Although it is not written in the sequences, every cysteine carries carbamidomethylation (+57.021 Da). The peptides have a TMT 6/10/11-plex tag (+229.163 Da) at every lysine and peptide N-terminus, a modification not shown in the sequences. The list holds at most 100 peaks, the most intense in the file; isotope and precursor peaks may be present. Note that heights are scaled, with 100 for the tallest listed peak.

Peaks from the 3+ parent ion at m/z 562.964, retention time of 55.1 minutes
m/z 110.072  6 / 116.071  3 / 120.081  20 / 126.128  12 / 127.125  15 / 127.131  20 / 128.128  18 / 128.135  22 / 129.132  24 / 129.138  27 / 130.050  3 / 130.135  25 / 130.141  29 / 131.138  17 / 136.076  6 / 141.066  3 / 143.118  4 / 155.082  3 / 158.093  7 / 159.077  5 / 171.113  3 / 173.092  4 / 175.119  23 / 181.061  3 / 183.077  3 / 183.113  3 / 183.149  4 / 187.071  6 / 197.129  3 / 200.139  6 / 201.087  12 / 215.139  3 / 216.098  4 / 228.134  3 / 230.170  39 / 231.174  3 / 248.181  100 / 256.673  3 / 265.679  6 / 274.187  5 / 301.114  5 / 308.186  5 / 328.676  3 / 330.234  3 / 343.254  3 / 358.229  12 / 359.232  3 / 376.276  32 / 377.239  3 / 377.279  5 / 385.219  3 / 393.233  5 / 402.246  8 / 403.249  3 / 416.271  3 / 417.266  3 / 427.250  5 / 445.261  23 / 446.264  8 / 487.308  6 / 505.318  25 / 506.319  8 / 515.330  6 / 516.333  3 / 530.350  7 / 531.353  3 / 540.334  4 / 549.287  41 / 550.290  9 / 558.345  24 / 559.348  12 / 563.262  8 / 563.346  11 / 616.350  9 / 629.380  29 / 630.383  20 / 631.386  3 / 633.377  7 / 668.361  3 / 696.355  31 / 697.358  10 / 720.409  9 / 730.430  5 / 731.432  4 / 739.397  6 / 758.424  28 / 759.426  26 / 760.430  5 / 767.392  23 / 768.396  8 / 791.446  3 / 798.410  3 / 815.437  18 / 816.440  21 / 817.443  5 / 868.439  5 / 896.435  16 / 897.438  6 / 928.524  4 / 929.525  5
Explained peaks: 376.276 -> y1 | 505.318 -> y2 | 633.377 -> y3 | 720.409 -> y4 | 791.446 -> y5 | 377.239 -> b1 | 549.287 -> b3 | 696.355 -> b4 | 767.392 -> b5 | 896.435 -> b6 | 487.308 -> y2-18 | 616.350 -> y3-17 | 308.186 -> y3-18^2 | 668.361 -> a4 | 739.397 -> a5 | 868.439 -> a6 | 120.081 -> Imm-F | 230.170 -> intact tag | 126.128 -> reporter | 127.125 -> reporter | 127.131 -> reporter | 128.128 -> reporter | 128.135 -> reporter | 129.132 -> reporter | 129.138 -> reporter | 130.135 -> reporter | 130.141 -> reporter | 131.138 -> reporter | 231.174 -> intact tag 13C | 377.279 -> y1 13C | 506.319 -> y2 13C | 550.290 -> b3 13C | 697.358 -> b4 13C | 768.396 -> b5 13C | 897.438 -> b6 13C
Ranking: {"FGDFAEASQEK": "almost certain, 99%"}
Intensity explained: 48%
Backbone bonds with an ion: 9 of 10
Likely also present: QSIAELGENIQVR (3+), giving 175.119 -> y1 | 274.187 -> y2 | 402.246 -> y3 | 445.261 -> b2 | 515.330 -> y4 | 558.345 -> b3 | 629.380 -> b4 | 758.424 -> b5 | 815.437 -> y7 | 928.524 -> b7

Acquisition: This sample is of Synechococcus elongatus PCC 7942 = FACHB-805 origin. Proteomic analysis of a Synechococcus elongatus PCC 7942 strain engineered for inducible sucrose secretion, to see how sucrose export changes the proteome. Samples were TMT-labelled and pooled, so the single run holds several conditions mixed together. Digest: trypsin. For these measurements the instrument was Q Exactive HF.